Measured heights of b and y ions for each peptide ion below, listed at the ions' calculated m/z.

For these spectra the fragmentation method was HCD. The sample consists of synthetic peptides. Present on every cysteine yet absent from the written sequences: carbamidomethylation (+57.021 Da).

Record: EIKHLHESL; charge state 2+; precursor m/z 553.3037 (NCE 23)
• mz:132.102; ab:9; label:y(1)
• mz:219.134; ab:29; label:y(2)
• mz:243.134; ab:14; label:b(2)
• mz:348.177; ab:25; label:y(3)
• mz:368.193; ab:4; label:y(6)++
• mz:371.229; ab:13; label:b(3)
• mz:379.719; ab:7; label:b(6)++
• mz:432.240; ab:60; label:y(7)++
• mz:444.240; ab:85; label:b(7)++
• mz:485.235; ab:74; label:y(4)
• mz:487.756; ab:100; label:b(8)++
• mz:488.782; ab:74; label:y(8)++
• mz:508.288; ab:10; label:b(4)
• mz:598.320; ab:29; label:y(5)
• mz:621.372; ab:39; label:b(5)
• mz:735.378; ab:81; label:y(6)
• mz:758.431; ab:38; label:b(6)
• mz:863.473; ab:53; label:y(7)
• mz:887.473; ab:20; label:b(7)
• mz:974.505; ab:3; label:b(8)

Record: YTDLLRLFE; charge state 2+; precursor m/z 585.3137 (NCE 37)
• mz:148.060; ab:7; label:y(1)
• mz:265.118; ab:12; label:b(2)
• mz:295.129; ab:8; label:y(2)
• mz:380.145; ab:11; label:b(3)
• mz:381.711; ab:2; label:b(6)++
• mz:408.213; ab:1; label:y(3)
• mz:493.229; ab:2; label:b(4)
• mz:564.314; ab:18; label:y(4)
• mz:677.398; ab:36; label:y(5)
• mz:762.414; ab:13; label:b(6)
• mz:790.482; ab:50; label:y(6)
• mz:875.499; ab:4; label:b(7)
• mz:905.509; ab:100; label:y(7)
• mz:1006.557; ab:53; label:y(8)
• mz:1022.567; ab:2; label:b(8)

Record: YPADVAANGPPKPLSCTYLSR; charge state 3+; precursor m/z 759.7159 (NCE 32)
• mz:175.119; ab:9; label:y(1)
• mz:261.123; ab:28; label:b(2)
• mz:262.151; ab:6; label:y(2)
• mz:332.160; ab:9; label:b(3)
• mz:375.235; ab:4; label:y(3)
• mz:447.187; ab:16; label:b(4)
• mz:500.250; ab:1; label:y(8)++
• mz:538.298; ab:6; label:y(4)
• mz:546.256; ab:7; label:b(5)
• mz:548.776; ab:12; label:y(9)++
• mz:612.824; ab:2; label:y(10)++
• mz:617.293; ab:6; label:b(6)
• mz:639.346; ab:8; label:y(5)
• mz:661.350; ab:4; label:y(11)++
• mz:688.330; ab:5; label:b(7)
• mz:709.877; ab:50; label:y(12)++
• mz:738.387; ab:24; label:y(13)++
• mz:795.409; ab:22; label:y(14)++
• mz:799.377; ab:9; label:y(6)
• mz:802.373; ab:2; label:b(8)
• mz:830.927; ab:26; label:y(15)++
• mz:859.394; ab:10; label:b(9)
• mz:866.446; ab:51; label:y(16)++
• mz:886.409; ab:21; label:y(7)
• mz:915.980; ab:24; label:y(17)++
• mz:956.447; ab:2; label:b(10)
• mz:973.494; ab:39; label:y(18)++
• mz:999.493; ab:7; label:y(8)
• mz:1009.012; ab:49; label:y(19)++
• mz:1053.500; ab:1; label:b(11)
• mz:1057.539; ab:13; label:y(20)++
• mz:1096.546; ab:100; label:y(9)
• mz:1224.641; ab:6; label:y(10)
• mz:1321.693; ab:17; label:y(11)
• mz:1418.746; ab:9; label:y(12)
• mz:1475.767; ab:6; label:y(13)
• mz:1589.810; ab:3; label:y(14)
• mz:1660.848; ab:1; label:y(15)

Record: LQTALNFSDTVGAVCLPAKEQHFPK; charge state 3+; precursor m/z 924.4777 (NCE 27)
• mz:147.113; ab:20; label:y(1)
• mz:242.150; ab:71; label:b(2)
• mz:244.166; ab:32; label:y(2)
• mz:343.198; ab:28; label:b(3)
• mz:414.235; ab:26; label:b(4)
• mz:791.414; ab:25; label:y(14)++
• mz:948.985; ab:33; label:y(17)++
• mz:992.501; ab:54; label:y(18)++
• mz:1066.036; ab:61; label:y(19)++
• mz:1081.579; ab:26; label:y(9)
• mz:1123.057; ab:100; label:y(20)++
• mz:1179.599; ab:44; label:y(21)++
• mz:1215.118; ab:46; label:y(22)++
• mz:1264.634; ab:21; label:b(23)++
• mz:1265.642; ab:99; label:y(23)++
• mz:1354.694; ab:21; label:y(11)
• mz:1453.762; ab:21; label:y(12)
• mz:1581.821; ab:31; label:y(14)

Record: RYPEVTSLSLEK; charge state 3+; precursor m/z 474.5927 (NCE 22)
• mz:147.113; ab:9; label:y(1)
• mz:273.637; ab:4; label:b(4)++
• mz:276.155; ab:3; label:y(2)
• mz:295.181; ab:2; label:y(5)++
• mz:320.172; ab:11; label:b(2)
• mz:323.171; ab:9; label:b(5)++
• mz:338.697; ab:3; label:y(6)++
• mz:373.695; ab:21; label:b(6)++
• mz:389.221; ab:38; label:y(7)++
• mz:476.271; ab:40; label:y(4)
• mz:546.267; ab:100; label:b(4)
• mz:589.356; ab:28; label:y(5)
• mz:645.336; ab:72; label:b(5)
• mz:676.388; ab:68; label:y(6)
• mz:777.435; ab:62; label:y(7)
• mz:833.415; ab:5; label:b(7)
• mz:876.504; ab:9; label:y(8)

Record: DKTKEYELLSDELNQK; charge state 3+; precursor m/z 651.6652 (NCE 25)
• mz:147.113; ab:4; label:y(1)
• mz:244.129; ab:7; label:b(2)
• mz:275.171; ab:4; label:y(2)
• mz:345.177; ab:2; label:b(3)
• mz:373.688; ab:1; label:y(6)++
• mz:383.193; ab:1; label:b(6)++
• mz:389.214; ab:13; label:y(3)
• mz:417.204; ab:7; label:y(7)++
• mz:447.714; ab:9; label:b(7)++
• mz:473.272; ab:2; label:b(4)
• mz:473.746; ab:11; label:y(8)++
• mz:502.298; ab:12; label:y(4)
• mz:504.256; ab:41; label:b(8)++
• mz:530.288; ab:3; label:y(9)++
• mz:560.798; ab:33; label:b(9)++
• mz:594.809; ab:1; label:y(10)++
• mz:602.314; ab:3; label:b(5)
• mz:604.314; ab:7; label:b(10)++
• mz:631.341; ab:18; label:y(5)
• mz:661.827; ab:8; label:b(11)++
• mz:726.349; ab:7; label:b(12)++
• mz:746.368; ab:30; label:y(6)
• mz:765.378; ab:5; label:b(6)
• mz:782.891; ab:4; label:b(13)++
• mz:804.909; ab:1; label:y(13)++
• mz:833.400; ab:100; label:y(7)
• mz:839.912; ab:2; label:b(14)++
• mz:855.433; ab:8; label:y(14)++
• mz:894.420; ab:14; label:b(7)
• mz:903.941; ab:1; label:b(15)++
• mz:946.484; ab:27; label:y(8)
• mz:1007.504; ab:26; label:b(8)
• mz:1059.568; ab:6; label:y(9)
• mz:1120.589; ab:6; label:b(9)
• mz:1188.611; ab:1; label:y(10)
• mz:1207.620; ab:1; label:b(10)

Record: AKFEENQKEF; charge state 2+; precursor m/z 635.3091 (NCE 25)
• mz:166.086; ab:9; label:y(1)
• mz:200.139; ab:52; label:b(2)
• mz:295.129; ab:10; label:y(2)
• mz:347.208; ab:14; label:b(3)
• mz:423.224; ab:19; label:y(3)
• mz:462.209; ab:1; label:y(7)++
• mz:476.250; ab:11; label:b(4)
• mz:488.248; ab:9; label:b(8)++
• mz:535.743; ab:6; label:y(8)++
• mz:551.282; ab:6; label:y(4)
• mz:552.770; ab:100; label:b(9)++
• mz:599.791; ab:24; label:y(9)++
• mz:605.293; ab:16; label:b(5)
• mz:665.325; ab:19; label:y(5)
• mz:719.336; ab:6; label:b(6)
• mz:794.368; ab:17; label:y(6)
• mz:847.394; ab:16; label:b(7)
• mz:923.411; ab:26; label:y(7)
• mz:975.489; ab:34; label:b(8)
• mz:1070.479; ab:82; label:y(8)
• mz:1104.532; ab:2; label:b(9)